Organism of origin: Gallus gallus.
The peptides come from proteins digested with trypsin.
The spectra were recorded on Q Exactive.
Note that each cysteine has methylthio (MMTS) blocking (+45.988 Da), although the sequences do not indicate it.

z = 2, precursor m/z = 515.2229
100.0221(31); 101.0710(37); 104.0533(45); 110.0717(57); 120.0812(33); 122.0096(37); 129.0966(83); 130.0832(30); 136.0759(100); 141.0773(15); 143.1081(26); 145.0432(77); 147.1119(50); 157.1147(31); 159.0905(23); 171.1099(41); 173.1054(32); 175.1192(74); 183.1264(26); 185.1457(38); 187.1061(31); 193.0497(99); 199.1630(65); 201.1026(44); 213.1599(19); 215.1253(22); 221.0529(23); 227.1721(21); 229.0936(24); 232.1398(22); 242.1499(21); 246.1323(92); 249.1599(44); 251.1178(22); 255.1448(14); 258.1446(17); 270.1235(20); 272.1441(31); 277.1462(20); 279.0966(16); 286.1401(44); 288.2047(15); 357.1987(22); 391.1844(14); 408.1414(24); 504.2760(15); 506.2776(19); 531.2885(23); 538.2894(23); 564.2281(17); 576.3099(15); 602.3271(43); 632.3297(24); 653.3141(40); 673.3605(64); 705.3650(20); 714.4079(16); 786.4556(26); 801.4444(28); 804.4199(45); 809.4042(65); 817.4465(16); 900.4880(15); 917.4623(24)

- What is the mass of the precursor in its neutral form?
  1028.431 Da [(m/z − 1.00728) × 2].

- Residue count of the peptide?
  9 residues in total.

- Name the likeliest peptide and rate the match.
  ACGVDYEVK
Match confidence: 98%

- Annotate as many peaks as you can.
  136.0759 = Imm-Y | 193.0497 = a2 | 809.4042 = y7 | 147.1119 = y1 | 653.3141 = y5 | 538.2894 = y4

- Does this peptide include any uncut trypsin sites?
  None.

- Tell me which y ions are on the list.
  y1, y4, y5 and y7.

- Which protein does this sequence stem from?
  Beta-arrestin-1 (LOC107051449, A0A8V0XCX3), residues 139 to 147 (shared; other genes: 1).